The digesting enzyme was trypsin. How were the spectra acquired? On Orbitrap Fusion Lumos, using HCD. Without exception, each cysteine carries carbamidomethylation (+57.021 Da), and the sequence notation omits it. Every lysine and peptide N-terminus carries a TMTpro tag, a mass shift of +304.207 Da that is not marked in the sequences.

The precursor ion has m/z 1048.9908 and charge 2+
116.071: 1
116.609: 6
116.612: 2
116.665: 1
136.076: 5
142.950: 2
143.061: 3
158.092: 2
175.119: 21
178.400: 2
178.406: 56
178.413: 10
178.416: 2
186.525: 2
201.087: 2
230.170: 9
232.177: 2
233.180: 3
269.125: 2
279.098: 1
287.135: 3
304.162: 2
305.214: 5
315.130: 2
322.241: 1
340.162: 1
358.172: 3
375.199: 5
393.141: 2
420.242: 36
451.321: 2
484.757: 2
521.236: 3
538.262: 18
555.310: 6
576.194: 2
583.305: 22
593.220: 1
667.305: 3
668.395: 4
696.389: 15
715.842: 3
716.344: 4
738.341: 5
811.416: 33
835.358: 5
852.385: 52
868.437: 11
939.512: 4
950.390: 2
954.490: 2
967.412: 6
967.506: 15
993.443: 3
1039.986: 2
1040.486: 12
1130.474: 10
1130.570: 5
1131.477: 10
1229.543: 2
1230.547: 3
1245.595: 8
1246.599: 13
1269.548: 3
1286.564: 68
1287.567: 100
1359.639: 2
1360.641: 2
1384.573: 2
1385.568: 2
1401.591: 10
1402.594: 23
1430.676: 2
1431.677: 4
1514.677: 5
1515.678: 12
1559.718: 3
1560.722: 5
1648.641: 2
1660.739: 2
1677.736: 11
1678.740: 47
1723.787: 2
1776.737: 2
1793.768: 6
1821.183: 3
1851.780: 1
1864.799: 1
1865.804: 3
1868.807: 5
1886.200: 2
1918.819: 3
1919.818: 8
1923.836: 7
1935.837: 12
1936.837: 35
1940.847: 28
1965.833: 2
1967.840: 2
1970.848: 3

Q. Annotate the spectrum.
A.
175.12: y1 +R
304.16: y2 +E
375.20: y3 +A
538.26: y4 +Y
667.31: y5 +E
738.34: y6 +A
852.39: y7 +N
967.41: y8 +D
1130.47: y9 +Y
1229.54: y10 +V
1286.56: y11 +G
1401.59: y12 +D
1514.68: y13 +I
1677.74: y14 +Y
420.24: b1 +D
583.31: b2 +Y
696.39: b3 +I
811.42: b4 +D
868.44: b5 +G
967.51: b6 +V
1130.57: b7 +Y
1245.60: b8 +D
1359.64: b9 +N
1430.68: b10 +A
1559.72: b11 +E
158.09: y1-17
287.14: y2-17
358.17: y3-17
521.24: y4-17
835.36: y7-17
950.39: y8-17
1269.55: y11-17
1384.57: y12-17
555.31: a2
668.40: a3
939.51: a6
1039.99: precursor-18(2+)
1040.49: precursor-17(2+)
201.09: int(AE)
279.10: int(YD)
315.13: int(NAE)
393.14: int(YDN)
136.08: immonium Y
305.21: whole tag
1131.48: y9 isotope
1287.57: y11 isotope
1360.64: b9 isotope
1385.57: y12-17 isotope

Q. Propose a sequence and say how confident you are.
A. {"DYIDGVYDNAEYAER": "confident"}

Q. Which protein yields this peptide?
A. CD109 antigen (CD109, Q6YHK3), residues 649 to 663.

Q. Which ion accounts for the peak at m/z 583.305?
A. mz=583.305; ion=b2; description=the first 2 residues (DY), charge 1+

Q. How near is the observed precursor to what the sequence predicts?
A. That is an error of +0.5 ppm, since the calculated m/z is 1048.9902.